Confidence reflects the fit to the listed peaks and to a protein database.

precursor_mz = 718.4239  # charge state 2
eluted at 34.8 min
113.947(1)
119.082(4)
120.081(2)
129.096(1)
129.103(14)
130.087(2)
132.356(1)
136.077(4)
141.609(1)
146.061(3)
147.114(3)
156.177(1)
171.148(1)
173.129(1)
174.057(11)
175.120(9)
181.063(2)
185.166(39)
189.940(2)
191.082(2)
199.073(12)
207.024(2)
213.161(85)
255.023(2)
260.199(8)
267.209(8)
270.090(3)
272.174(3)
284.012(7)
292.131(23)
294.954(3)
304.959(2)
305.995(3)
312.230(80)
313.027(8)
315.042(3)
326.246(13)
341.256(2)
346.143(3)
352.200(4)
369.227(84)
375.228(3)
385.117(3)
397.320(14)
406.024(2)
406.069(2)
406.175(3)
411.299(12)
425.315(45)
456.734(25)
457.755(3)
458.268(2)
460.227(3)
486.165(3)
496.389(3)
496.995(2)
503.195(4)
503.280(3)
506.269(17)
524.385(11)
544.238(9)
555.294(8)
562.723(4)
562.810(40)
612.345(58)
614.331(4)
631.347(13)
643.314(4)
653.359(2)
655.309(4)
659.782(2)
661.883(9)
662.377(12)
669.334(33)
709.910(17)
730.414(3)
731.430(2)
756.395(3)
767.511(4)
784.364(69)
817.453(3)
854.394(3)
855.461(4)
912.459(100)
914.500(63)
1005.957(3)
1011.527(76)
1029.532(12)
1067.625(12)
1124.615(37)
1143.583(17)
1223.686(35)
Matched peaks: y1 (175.120); y2 (272.174); y3 (369.227); y5 (555.294); y6 (669.334); y7 (784.364); y8 (912.459); y8²⁺ (456.734); y9 (1011.527); y9²⁺ (506.269); y10 (1124.615); y10²⁺ (562.810); y11 (1223.686); y11²⁺ (612.345); y12²⁺ (661.883); b2 (213.161); b3 (312.230); b4 (425.315); b5 (524.385); b7 (767.511); b10 (1067.625); y3-NH3 (352.200); a2 (185.166); a4 (397.320); a5 (496.389); prec-NH3²⁺ (709.910); internal-LVK (341.256); internal-VVLV (411.299)
Possible sequences:
1. LVVLVKDNGEPPR (99%)
Mods: none | Intensity explained: 72% | Backbone bonds with an ion: 11 of 12 | Neutral mass: 1434.833 Da

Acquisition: Species of origin: Homo sapiens. Peptides were produced with trypsin as the protease. Fragmented by HCD.